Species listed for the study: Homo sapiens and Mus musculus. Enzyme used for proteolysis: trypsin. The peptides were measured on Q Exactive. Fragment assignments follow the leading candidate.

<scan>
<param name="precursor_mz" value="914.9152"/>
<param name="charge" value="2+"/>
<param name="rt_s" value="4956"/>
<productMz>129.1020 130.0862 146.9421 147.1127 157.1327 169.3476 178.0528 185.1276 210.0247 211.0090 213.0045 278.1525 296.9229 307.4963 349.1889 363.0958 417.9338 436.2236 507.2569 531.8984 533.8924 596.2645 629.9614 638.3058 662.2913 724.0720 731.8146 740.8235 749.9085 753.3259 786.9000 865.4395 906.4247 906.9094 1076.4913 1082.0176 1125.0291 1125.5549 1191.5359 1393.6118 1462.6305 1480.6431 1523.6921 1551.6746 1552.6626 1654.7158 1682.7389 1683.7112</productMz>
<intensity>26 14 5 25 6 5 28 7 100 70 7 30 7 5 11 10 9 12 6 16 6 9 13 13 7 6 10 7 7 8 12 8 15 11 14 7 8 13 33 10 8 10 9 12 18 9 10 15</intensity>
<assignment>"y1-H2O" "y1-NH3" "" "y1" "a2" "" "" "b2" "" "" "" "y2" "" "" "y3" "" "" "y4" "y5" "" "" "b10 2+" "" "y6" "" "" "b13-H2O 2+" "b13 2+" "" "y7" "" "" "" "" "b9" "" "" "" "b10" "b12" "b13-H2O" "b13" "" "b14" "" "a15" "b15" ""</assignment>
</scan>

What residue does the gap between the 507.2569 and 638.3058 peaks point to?
They sit 131.0489 apart, and that matches methionine (M) (residue mass 131.0405).

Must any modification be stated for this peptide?
No, none to report.

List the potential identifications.
LAEQAERYDDMASAMK (confidence 0.99)

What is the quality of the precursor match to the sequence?
Compared with the calculated m/z (914.9138), the error amounts to +1.5 ppm.

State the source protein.
14-3-3 protein eta (YWHAH, Q04917, Homo sapiens), residues 13 to 28 (not unique: other genes encoding it, 1).

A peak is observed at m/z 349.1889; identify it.
The ion y3 accounts for m/z 349.1889: the last 3 residues (AMK), charge 1+.

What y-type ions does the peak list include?
y1, y2, y3, y4, y5, y6 and y7.